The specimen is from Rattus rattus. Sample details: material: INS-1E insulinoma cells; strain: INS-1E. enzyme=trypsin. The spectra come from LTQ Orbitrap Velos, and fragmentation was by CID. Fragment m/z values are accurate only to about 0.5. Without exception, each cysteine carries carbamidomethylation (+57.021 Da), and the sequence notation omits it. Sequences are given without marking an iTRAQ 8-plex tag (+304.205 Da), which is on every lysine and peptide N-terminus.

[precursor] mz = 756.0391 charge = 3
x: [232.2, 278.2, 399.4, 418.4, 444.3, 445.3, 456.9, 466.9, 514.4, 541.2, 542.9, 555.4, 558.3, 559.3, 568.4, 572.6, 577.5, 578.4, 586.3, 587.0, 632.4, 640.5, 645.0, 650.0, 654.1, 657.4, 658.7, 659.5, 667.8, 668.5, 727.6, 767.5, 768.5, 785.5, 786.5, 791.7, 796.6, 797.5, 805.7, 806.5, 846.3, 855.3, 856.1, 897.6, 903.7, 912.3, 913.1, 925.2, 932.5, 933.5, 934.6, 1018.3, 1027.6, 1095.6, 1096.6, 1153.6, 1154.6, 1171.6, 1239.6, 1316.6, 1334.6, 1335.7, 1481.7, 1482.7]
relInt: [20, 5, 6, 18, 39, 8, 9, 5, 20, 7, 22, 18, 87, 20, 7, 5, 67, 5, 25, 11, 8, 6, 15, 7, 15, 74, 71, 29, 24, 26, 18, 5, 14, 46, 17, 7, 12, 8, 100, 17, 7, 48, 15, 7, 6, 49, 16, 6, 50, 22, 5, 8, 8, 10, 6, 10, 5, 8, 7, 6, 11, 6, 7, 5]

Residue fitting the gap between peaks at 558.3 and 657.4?
The distance between the peaks is 99.1, which fits the residue mass of valine (V), 99.1.

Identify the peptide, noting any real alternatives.
IHIEDDGSYFQVNPDGR
How sure: firm

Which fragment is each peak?
y2+ = 232.2, b2++ = 278.2, b4++ = 399.4, b1+ = 418.4, y4+ = 444.3, y4+ 13C = 445.3, b5++ = 456.9, y8++ = 466.9, b6++ = 514.4, y5-NH3+ = 541.2, b7++ = 542.9, b2+ = 555.4, y5+ = 558.3, y5+ 13C = 559.3, b8-H2O++ = 577.5, b8++ = 586.3, a3+ = 640.5, y6+ = 657.4, b9++ = 667.8, b3+ = 668.5, y7-H2O+ = 767.5, y7-NH3+ = 768.5, y7+ = 785.5, y7+ 13C = 786.5, b11-H2O++ = 796.6, b11++ = 805.7, b12++ = 855.3, b13++ = 912.3, y16++ = 925.2, y8+ = 932.5, y8+ 13C = 933.5, b15++ = 1018.3, b6+ = 1027.6, y9+ = 1095.6, y9+ 13C = 1096.6, b8-H2O+ = 1153.6, b8-H2O+ 13C = 1154.6, b8+ = 1171.6, y11+ = 1239.6, b9+ = 1334.6, b9+ 13C = 1335.7, b10+ = 1481.7, b10+ 13C = 1482.7

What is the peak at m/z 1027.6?
The peak at m/z 1027.6 is the ion b6+, which here means the first 6 residues (IHIEDD), charge 1+.

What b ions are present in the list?
b1, b2, b3, b4, b5, b6, b7, b8, b9, b10, b11, b12, b13 and b15.